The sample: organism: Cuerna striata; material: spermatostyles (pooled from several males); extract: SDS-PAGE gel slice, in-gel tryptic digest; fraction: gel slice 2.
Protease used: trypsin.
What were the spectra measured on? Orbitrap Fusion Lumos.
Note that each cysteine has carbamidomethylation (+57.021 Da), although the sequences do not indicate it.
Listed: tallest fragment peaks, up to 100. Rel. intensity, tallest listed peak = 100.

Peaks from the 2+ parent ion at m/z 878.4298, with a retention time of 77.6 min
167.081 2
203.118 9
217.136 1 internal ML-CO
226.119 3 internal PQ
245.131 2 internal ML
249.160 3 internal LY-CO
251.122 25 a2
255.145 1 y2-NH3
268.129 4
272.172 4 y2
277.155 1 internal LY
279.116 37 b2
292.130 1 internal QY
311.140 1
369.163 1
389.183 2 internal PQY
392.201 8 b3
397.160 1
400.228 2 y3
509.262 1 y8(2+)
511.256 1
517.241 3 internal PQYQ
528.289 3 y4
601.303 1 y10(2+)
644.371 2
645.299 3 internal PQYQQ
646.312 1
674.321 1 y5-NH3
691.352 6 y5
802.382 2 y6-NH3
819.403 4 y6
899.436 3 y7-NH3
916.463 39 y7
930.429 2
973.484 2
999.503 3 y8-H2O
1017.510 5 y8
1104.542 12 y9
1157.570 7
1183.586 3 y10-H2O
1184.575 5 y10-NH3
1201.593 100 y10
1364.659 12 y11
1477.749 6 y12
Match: FMLYPSTPQYQQPR
Posterior probability: 99%
Theoretical neutral mass: 1754.8450 Da | Error: +0.0 ppm | Bond coverage: 11 of 13 | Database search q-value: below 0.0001 | Neutral mass: 1754.845 Da | Order taken from the database: F1-M2, P13-R14